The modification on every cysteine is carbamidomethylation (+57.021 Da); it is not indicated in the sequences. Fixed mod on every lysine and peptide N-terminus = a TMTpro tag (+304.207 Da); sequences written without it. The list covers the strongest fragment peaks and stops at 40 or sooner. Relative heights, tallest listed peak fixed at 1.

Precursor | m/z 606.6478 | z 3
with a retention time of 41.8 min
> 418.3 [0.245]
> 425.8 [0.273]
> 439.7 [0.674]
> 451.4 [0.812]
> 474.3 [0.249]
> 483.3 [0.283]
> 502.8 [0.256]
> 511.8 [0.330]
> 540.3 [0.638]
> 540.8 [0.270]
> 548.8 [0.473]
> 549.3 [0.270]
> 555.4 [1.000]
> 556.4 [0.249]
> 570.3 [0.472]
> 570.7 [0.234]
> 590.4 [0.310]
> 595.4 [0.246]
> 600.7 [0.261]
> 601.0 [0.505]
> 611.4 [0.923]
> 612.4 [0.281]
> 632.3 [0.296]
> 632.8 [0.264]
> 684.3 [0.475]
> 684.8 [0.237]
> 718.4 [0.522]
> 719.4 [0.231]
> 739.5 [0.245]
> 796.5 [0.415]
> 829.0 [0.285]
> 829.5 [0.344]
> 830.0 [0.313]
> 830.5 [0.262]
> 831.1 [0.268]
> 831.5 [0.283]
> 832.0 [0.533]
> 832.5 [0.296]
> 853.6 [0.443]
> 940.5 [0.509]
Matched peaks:
* 555.4 = b2
* 611.4 = y2
* 451.4 = y1
* 439.7 = b4++
* 540.3 = b7++
* 718.4 = b3
* 940.5 = y6
* 601.0 = prec-H2O+++
* 684.3 = b9++
* 853.6 = y5
* 796.5 = y4
* 511.8 = b6++
* 632.3 = y8++
* 483.3 = b5++
* 612.4 = y2 13C
* 502.8 = b6-H2O++
* 556.4 = b2 13C
* 474.3 = b5-H2O++
* 595.4 = b8-H2O++
* 418.3 = b1
* 739.5 = y3
* 719.4 = b3 13C
Proposed sequence: IHYCSGGQCK 0.99
Modifications: only the fixed ones; Calculated monoisotopic mass: 1816.9210 Da; Error: +0.3 ppm; Measured neutral mass: 1816.922 Da; Residues whose order the peaks leave open: none

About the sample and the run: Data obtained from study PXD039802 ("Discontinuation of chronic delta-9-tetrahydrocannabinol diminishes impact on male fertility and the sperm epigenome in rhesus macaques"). Organism of origin: Macaca mulatta. Digestion protease: trypsin. Source instrument: Orbitrap Fusion. Fragment masses are of low resolution, good to about 0.5 m/z.